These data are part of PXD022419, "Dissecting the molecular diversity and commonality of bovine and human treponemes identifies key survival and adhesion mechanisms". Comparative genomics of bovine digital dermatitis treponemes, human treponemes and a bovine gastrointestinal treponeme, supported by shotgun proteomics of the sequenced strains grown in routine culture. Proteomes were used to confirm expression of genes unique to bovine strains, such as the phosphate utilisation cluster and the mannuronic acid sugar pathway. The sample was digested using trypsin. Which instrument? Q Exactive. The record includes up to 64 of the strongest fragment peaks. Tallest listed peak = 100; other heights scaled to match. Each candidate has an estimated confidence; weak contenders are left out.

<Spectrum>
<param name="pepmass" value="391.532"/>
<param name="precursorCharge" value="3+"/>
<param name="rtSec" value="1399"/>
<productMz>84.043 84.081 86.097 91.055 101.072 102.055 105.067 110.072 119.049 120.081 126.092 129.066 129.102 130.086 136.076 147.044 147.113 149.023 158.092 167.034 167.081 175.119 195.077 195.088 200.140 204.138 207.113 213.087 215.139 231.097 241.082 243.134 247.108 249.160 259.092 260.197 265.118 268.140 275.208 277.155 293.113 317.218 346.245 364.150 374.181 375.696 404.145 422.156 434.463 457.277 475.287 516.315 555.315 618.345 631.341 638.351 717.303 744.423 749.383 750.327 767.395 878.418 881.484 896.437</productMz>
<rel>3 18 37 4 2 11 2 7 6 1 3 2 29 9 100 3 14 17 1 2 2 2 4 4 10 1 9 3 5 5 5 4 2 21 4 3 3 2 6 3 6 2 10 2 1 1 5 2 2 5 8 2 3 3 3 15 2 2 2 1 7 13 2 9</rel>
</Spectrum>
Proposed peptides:
* YIEEYEAKK (secure, 99%)
Mods: none | Elemental formula: C54H81N11O18 | Explained intensity: 77% | Bonds covered: 7 of 8 | Protein: Lipoprotein (FUT82_13940, A0A0B7GWM5) | Measured neutral mass: 1171.574 Da | Order not fixed by the main ion series: Y1-I2
Fragment matches:
- 147.11: y1
- 275.21: y2
- 346.25: y3
- 475.29: y4
- 638.35: y5
- 767.40: y6
- 896.44: y7
- 277.16: b2
- 129.10: y1-H2O
- 130.09: y1-NH3
- 457.28: y4-H2O
- 749.38: y6-H2O
- 878.42: y7-H2O
- 249.16: a2
- 200.14: internal AK
- 215.14: internal IE-CO
- 231.10: internal EE-CO
- 241.08: internal EE-H2O
- 243.13: internal IE
- 259.09: internal EE
- 265.12: internal EY-CO
- 293.11: internal EY
- 364.15: internal YEA
- 404.15: internal EEY-H2O
- 422.16: internal EEY
- 84.08: imm K-NH3
- 86.10: imm L/I
- 102.06: imm E
- 136.08: imm Y